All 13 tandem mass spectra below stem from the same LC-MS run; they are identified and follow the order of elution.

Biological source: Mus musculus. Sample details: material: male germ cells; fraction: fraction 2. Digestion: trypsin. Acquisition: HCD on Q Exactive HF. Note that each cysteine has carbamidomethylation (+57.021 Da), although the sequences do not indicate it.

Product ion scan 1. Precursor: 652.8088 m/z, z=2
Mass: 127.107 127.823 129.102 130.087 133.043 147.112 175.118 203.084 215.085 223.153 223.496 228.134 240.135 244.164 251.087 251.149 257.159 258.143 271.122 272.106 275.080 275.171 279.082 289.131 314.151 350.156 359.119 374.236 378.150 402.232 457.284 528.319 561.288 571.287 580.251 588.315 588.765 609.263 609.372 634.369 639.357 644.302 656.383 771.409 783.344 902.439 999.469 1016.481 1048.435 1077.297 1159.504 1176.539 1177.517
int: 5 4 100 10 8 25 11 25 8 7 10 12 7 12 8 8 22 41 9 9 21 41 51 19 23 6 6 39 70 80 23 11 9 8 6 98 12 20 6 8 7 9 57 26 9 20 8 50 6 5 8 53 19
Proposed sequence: KCNMDQAGRPK - 99%
Modifications: only the fixed ones
Calculated mass: 1303.6125 Da
Bonds covered: 9 of 10
From protein: DNA replication licensing factor MCM5 (Mcm5, P49718)
Protein positions: 196-206
Species: Mus musculus
Assignments:
* 147.112 = y1
* 244.164 = y2
* 457.284 = y4
* 528.319 = y5
* 656.383 = y6
* 771.409 = y7
* 902.439 = y8
* 1016.481 = y9
* 1176.539 = y10
* 588.765 = y10++
* 289.131 = b2
* 129.102 = y1-H2O
* 130.087 = y1-NH3
* 639.357 = y6-NH3
* 999.469 = y9-NH3
* 1159.504 = y10-NH3
* 580.251 = y10-NH3++
* 271.122 = b2-H2O
* 272.106 = b2-NH3
* 644.302 = parent-NH3++
* 133.043 = immonium C(cam)

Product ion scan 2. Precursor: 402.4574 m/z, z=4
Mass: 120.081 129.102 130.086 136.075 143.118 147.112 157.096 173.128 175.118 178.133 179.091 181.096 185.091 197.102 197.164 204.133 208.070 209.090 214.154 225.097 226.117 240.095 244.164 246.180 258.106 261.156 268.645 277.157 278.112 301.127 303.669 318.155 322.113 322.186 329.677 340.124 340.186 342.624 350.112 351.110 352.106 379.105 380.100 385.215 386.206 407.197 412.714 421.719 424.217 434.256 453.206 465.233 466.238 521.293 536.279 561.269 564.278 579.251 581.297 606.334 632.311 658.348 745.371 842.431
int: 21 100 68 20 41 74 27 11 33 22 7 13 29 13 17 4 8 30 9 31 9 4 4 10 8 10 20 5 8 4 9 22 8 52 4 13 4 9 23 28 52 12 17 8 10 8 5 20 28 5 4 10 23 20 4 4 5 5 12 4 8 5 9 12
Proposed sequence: KIDSHPSPSHSSTVK - 99%
Modifications: none
Calculated mass: 1605.8111 Da
Bonds covered: 9 of 14
From protein: THO complex subunit 2 (Thoc2, B1AZI6)
Protein positions: 1411-1425
Species: Mus musculus
Assignments:
* 147.112 = y1
* 246.180 = y2
* 434.256 = y4
* 521.293 = y5
* 658.348 = y6
* 329.677 = y6++
* 745.371 = y7
* 842.431 = y8
* 421.719 = y8++
* 465.233 = y9++
* 581.297 = b5
* 129.102 = y1-H2O
* 130.086 = y1-NH3
* 412.714 = y8-H2O++
* 340.186 = b3-NH3
* 564.278 = b5-NH3
* 466.238 = b9-H2O++
* 322.113 = int. DSH-H2O
* 340.124 = int. DSH
* 453.206 = int. IDSH

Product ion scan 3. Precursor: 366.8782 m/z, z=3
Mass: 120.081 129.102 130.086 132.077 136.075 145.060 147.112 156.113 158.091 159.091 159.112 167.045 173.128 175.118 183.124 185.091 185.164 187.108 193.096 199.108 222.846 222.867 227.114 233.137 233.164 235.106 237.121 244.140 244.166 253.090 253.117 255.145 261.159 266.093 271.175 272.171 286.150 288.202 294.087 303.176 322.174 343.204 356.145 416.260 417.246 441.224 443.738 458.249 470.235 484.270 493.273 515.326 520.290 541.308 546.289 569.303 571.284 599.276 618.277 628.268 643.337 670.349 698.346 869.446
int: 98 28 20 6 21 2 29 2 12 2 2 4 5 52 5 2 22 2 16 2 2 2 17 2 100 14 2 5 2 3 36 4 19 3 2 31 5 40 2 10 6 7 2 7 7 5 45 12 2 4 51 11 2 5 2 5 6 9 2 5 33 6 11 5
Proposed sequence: IVSRPEELR - 99%
Modifications: none
Calculated mass: 1097.6193 Da
Bonds covered: 7 of 8
From protein: T-complex protein 1 subunit gamma (Cct3, P80318)
Protein positions: 331-339
Species: Mus musculus
Assignments:
* 175.118 = y1
* 288.202 = y2
* 417.246 = y3
* 546.289 = y4
* 643.337 = y5
* 322.174 = y5++
* 443.738 = y7++
* 493.273 = y8++
* 158.091 = y1-NH3
* 271.175 = y2-NH3
* 869.446 = y7-NH3
* 484.270 = y8-H2O++
* 185.164 = a2
* 356.145 = int. PEE
* 470.235 = int. SRPE

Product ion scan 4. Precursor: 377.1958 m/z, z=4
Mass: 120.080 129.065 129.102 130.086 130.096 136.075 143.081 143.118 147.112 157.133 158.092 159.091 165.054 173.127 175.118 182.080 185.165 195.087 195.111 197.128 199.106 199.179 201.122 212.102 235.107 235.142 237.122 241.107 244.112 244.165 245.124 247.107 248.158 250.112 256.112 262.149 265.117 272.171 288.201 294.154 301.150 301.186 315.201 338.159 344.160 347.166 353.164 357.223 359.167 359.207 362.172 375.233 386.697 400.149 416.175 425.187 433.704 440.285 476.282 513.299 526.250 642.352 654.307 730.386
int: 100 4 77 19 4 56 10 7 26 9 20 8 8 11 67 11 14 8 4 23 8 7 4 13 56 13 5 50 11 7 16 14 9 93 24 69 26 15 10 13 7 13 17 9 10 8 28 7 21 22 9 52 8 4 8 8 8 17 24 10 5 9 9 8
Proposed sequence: KDGKDPNQFTISR - 90%
Modifications: none
Calculated mass: 1504.7634 Da
Bonds covered: 5 of 12
Assignments:
* 175.118 = y1
* 262.149 = y2
* 375.233 = y3
* 476.282 = y4
* 301.150 = b3
* 158.092 = y1-NH3
* 245.124 = y2-NH3
* 357.223 = y3-H2O
* 433.704 = b8-NH3++
* 416.175 = int. DGKD
* 120.080 = immonium F

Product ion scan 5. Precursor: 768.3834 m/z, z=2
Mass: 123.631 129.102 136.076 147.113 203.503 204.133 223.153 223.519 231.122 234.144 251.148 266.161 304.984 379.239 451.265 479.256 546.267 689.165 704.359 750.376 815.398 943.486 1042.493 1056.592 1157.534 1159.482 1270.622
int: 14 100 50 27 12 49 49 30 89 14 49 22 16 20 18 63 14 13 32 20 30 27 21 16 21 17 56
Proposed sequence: KHLDEYASIASSSK - 90%
Modifications: none
Calculated mass: 1534.7627 Da
Bonds covered: 5 of 13
From protein: Lysophosphatidylcholine acyltransferase 2 (Lpcat2, Q8BYI6)
Protein positions: 362-375
Species: Mus musculus
Assignments:
* 147.113 = y1
* 234.144 = y2
* 1042.493 = y10
* 1157.534 = y11
* 1270.622 = y12
* 266.161 = b2
* 379.239 = b3
* 129.102 = y1-H2O
* 136.076 = immonium Y

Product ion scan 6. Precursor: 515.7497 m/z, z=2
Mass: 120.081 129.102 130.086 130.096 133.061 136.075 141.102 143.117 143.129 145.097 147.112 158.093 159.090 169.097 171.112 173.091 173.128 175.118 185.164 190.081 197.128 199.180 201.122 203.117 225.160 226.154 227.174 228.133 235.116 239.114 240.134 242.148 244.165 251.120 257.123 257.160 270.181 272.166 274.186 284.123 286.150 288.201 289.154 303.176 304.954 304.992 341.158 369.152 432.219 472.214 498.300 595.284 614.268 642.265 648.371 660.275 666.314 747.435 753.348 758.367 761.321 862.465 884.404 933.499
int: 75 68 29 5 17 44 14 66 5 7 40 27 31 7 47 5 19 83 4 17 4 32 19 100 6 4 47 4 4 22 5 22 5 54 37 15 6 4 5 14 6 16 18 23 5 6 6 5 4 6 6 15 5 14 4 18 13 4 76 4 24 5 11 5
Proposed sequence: GLVTGMSQHT - 98%
Modifications: none
Calculated mass: 1029.4913 Da
Bonds covered: 5 of 9
From protein: Exocyst complex component 6 (Exoc6, Q8R313)
Protein positions: 793-802
Species: Mus musculus
Assignments:
* 257.123 = y2
* 472.214 = y4
* 660.275 = y6
* 761.321 = y7
* 171.112 = b2
* 270.181 = b3
* 239.114 = y2-H2O
* 642.265 = y6-H2O
* 143.117 = a2
Likely also present: FMSAYEQR (2+), giving y1 175.118, y2 303.176, y3 432.219, y4 595.284, y5 666.314, y6 753.348

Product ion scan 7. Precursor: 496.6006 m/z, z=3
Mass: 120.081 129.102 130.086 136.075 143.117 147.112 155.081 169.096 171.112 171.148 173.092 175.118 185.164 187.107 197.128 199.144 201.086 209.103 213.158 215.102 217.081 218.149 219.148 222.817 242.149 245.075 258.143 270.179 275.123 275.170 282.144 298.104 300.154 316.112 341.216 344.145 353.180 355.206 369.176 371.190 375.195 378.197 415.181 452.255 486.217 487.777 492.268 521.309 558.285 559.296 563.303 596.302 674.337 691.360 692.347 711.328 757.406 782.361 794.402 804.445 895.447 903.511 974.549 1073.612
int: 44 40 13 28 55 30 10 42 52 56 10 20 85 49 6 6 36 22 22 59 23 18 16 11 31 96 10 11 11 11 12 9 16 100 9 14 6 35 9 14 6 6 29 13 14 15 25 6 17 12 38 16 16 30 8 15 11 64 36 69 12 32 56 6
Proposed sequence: VDEAVAVLQAHHAK - 99%
Modifications: none
Calculated mass: 1486.7892 Da
Bonds covered: 12 of 13
From protein: Polyadenylate-binding protein (Pabpc4, Q6PHQ9)
Protein positions: 632-645
Species: Mus musculus
Assignments:
* 147.112 = y1
* 218.149 = y2
* 355.206 = y3
* 492.268 = y4
* 563.303 = y5
* 691.360 = y6
* 804.445 = y7
* 903.511 = y8
* 452.255 = y8++
* 974.549 = y9
* 487.777 = y9++
* 1073.612 = y10
* 215.102 = b2
* 344.145 = b3
* 415.181 = b4
* 129.102 = y1-H2O
* 130.086 = y1-NH3
* 674.337 = y6-NH3
* 187.107 = a2
* 242.149 = int. AVA
* 270.179 = int. VAV
* 282.144 = int. EAV-H2O
* 298.104 = int. DEA-H2O
* 300.154 = int. EAV
* 316.112 = int. DEA
* 341.216 = int. VLQ
* 371.190 = int. EAVA

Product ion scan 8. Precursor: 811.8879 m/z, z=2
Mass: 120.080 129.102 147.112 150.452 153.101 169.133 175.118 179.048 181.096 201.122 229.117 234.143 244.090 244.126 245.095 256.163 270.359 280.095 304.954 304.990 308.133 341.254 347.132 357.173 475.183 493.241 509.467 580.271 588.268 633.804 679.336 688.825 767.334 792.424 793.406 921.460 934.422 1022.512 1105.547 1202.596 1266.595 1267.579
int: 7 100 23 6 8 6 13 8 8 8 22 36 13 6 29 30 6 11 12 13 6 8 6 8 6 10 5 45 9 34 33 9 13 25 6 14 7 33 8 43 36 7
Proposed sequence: LDQPM[+15.9949]TEIVSCVSK - 99%
Modifications: oxidation on M5
Calculated mass: 1621.7691 Da
Bonds covered: 10 of 13
From protein: Ubiquitin-like modifier-activating enzyme 1 Y (Uba1y, P31254)
Protein positions: 1011-1024
Species: Mus musculus
Assignments:
* 147.112 = y1
* 234.143 = y2
* 493.241 = y4
* 580.271 = y5
* 679.336 = y6
* 792.424 = y7
* 921.460 = y8
* 1022.512 = y9
* 1266.595 = y11
* 633.804 = y11++
* 229.117 = b2
* 357.173 = b3
* 129.102 = y1-H2O
* 1105.547 = y10-CH4SO
* 1202.596 = y11-CH4SO
* 688.825 = y12-H2O++
* 201.122 = a2
* 244.090 = int. DQ
* 245.095 = int. PM[+15.9949]
* 475.183 = int. PM[+15.9949]TE
* 588.268 = int. PM[+15.9949]TEI

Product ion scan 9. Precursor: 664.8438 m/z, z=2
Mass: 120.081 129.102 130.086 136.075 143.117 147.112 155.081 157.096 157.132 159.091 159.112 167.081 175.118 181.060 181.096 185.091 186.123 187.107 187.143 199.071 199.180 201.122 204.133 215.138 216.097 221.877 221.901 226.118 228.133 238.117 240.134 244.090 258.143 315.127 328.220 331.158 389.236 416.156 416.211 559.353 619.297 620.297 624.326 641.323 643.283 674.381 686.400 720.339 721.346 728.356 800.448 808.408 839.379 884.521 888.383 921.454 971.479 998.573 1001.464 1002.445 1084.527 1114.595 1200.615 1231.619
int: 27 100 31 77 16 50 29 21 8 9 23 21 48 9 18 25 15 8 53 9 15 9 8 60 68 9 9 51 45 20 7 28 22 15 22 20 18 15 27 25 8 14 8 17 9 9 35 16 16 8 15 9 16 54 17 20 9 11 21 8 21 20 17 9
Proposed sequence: TLLLCSPQPDGK - 99%
Modifications: only the fixed ones
Calculated mass: 1327.6806 Da
Bonds covered: 8 of 11
From protein: tRNA-splicing endonuclease subunit Sen34 (Tsen34, Q8BMZ5)
Protein positions: 293-304
Species: Mus musculus
Assignments:
* 147.112 = y1
* 204.133 = y2
* 416.211 = y4
* 641.323 = y6
* 728.356 = y7
* 888.383 = y8
* 1001.464 = y9
* 215.138 = b2
* 328.220 = b3
* 129.102 = y1-H2O
* 130.086 = y1-NH3
* 186.123 = y2-H2O
* 187.107 = y2-NH3
* 187.143 = a2

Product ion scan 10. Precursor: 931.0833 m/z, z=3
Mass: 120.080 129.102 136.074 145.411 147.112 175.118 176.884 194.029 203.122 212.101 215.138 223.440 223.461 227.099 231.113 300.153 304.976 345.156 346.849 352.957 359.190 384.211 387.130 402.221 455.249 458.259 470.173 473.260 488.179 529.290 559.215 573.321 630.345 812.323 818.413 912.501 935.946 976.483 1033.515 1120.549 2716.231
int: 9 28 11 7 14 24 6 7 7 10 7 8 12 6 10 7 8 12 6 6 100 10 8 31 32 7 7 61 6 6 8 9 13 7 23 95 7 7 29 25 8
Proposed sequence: VMNFYSTAPCETAAQSGSASTGPESLK - 90%
Modifications: only the fixed ones
Calculated mass: 2790.2477 Da
Bonds covered: 9 of 26
From protein: Alsin (Als2, Q920R0)
Protein positions: 415-441
Species: Mus musculus
Assignments:
* 147.112 = y1
* 573.321 = y5
* 630.345 = y6
* 818.413 = y8
* 976.483 = y10
* 1033.515 = y11
* 1120.549 = y12
* 231.113 = b2
* 345.156 = b3
* 129.102 = y1-H2O
* 458.259 = y4-H2O
* 203.122 = a2
* 387.130 = int. PCE
* 488.179 = int. PCET
* 559.215 = int. PCETA
* 120.080 = immonium F
* 136.074 = immonium Y

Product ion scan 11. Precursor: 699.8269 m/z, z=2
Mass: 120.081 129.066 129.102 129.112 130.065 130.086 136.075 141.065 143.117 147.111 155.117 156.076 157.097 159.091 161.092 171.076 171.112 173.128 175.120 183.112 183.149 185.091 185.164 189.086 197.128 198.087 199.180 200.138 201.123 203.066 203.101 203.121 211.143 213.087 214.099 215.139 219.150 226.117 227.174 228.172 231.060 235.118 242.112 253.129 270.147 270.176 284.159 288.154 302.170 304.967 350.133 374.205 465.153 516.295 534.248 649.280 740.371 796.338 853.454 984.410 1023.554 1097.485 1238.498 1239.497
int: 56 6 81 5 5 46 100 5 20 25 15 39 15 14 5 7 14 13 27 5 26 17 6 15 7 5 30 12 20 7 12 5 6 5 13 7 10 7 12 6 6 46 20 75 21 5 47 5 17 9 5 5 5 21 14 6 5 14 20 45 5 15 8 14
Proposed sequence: TSLIGMFDSDANK - 99%
Modifications: none
Calculated mass: 1397.6497 Da
Bonds covered: 7 of 12
From protein: Mismatch repair endonuclease PMS2 (Pms2, P54279)
Protein positions: 357-369
Species: Mus musculus
Assignments:
* 147.111 = y1
* 534.248 = y5
* 649.280 = y6
* 796.338 = y7
* 984.410 = y9
* 1097.485 = y10
* 189.086 = b2
* 302.170 = b3
* 129.102 = y1-H2O
* 130.086 = y1-NH3
* 171.076 = b2-H2O
* 284.159 = b3-H2O
* 161.092 = a2
* 350.133 = int. FDS
* 120.081 = immonium F

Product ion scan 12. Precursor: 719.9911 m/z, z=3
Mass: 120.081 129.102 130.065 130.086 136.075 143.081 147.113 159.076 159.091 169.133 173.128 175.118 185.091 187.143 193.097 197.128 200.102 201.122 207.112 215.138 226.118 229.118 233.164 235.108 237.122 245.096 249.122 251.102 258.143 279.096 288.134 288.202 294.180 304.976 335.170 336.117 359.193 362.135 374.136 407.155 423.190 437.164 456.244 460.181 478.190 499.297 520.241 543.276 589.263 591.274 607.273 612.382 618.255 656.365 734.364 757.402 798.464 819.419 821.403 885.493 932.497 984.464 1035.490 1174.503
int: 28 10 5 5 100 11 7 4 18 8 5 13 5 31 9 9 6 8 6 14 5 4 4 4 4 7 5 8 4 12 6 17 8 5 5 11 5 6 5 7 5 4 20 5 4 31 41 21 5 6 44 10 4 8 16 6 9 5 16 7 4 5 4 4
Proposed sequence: AAGYDLFSAYDYTISPM[+15.9949]EK - 99%
Modifications: oxidation on M17
Calculated mass: 2156.9612 Da
Bonds covered: 10 of 18
From protein: Deoxyuridine 5'-triphosphate nucleotidohydrolase (Dut, Q9CQ43)
Protein positions: 43-61
Species: Mus musculus
Assignments:
* 147.113 = y1
* 423.190 = y3
* 520.241 = y4
* 607.273 = y5
* 821.403 = y7
* 984.464 = y8
* 143.081 = b2
* 200.102 = b3
* 478.190 = b5
* 591.274 = b6
* 1174.503 = b11
* 129.102 = y1-H2O
* 130.086 = y1-NH3
* 258.143 = y2-H2O
* 359.193 = y3-CH4SO
* 456.244 = y4-CH4SO
* 543.276 = y5-CH4SO
* 589.263 = y5-H2O
* 757.402 = y7-CH4SO
* 1035.490 = y9-CH4SO
* 460.181 = b5-H2O
* 159.076 = int. SA
* 173.128 = int. IS-CO
* 185.091 = int. SP
* 187.143 = int. TI-CO
* 197.128 = int. TI-H2O
* 201.122 = int. IS
* 207.112 = int. FS-CO
* 215.138 = int. TI
* 229.118 = int. DL
* 235.108 = int. FS
* 245.096 = int. PM[+15.9949]
* 251.102 = int. YD-CO
* 279.096 = int. YD
* 336.117 = int. GYD
* 374.136 = int. PM[+15.9949]E
* 407.155 = int. AGYD
* 437.164 = int. SAYD
* 120.081 = immonium F
* 136.075 = immonium Y

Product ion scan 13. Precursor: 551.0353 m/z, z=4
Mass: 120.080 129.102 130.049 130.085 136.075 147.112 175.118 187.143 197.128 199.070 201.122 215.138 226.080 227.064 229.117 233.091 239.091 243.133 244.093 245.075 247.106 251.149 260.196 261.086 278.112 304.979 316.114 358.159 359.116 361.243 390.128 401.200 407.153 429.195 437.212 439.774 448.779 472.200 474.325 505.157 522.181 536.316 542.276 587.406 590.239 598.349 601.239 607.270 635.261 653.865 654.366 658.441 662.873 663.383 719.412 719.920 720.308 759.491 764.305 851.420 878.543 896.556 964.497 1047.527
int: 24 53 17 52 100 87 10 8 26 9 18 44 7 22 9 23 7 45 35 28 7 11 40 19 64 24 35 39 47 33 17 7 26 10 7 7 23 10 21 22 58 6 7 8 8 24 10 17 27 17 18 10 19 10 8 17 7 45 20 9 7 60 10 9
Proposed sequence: YNEDLELEDAIHTAILTLK - 99%
Modifications: none
Calculated mass: 2200.1263 Da
Bonds covered: 15 of 18
From protein: Proteasome subunit alpha type-2 (Psma2, P49722)
Protein positions: 178-196
Species: Mus musculus
Assignments:
* 147.112 = y1
* 260.196 = y2
* 361.243 = y3
* 474.325 = y4
* 587.406 = y5
* 658.441 = y6
* 759.491 = y7
* 896.556 = y8
* 448.779 = y8++
* 598.349 = y11++
* 662.873 = y12++
* 719.412 = y13++
* 278.112 = b2
* 407.153 = b3
* 522.181 = b4
* 635.261 = b5
* 764.305 = b6
* 129.102 = y1-H2O
* 130.085 = y1-NH3
* 878.543 = y8-H2O
* 439.774 = y8-H2O++
* 653.865 = y12-H2O++
* 654.366 = y12-NH3++
* 261.086 = b2-NH3
* 390.128 = b3-NH3
* 505.157 = b4-NH3
* 607.270 = a5
* 187.143 = int. LT-CO
* 197.128 = int. LT-H2O
* 201.122 = int. DL-CO
* 215.138 = int. LT
* 226.080 = int. NE-H2O
* 227.064 = int. ED-H2O
* 229.117 = int. DL
* 243.133 = int. LE
* 244.093 = int. NE
* 245.075 = int. ED
* 251.149 = int. IH
* 316.114 = int. EDA
* 358.159 = int. EDL
* 359.116 = int. NED
* 429.195 = int. LEDA
* 437.212 = int. DAIH
* 472.200 = int. NEDL
* 136.075 = immonium Y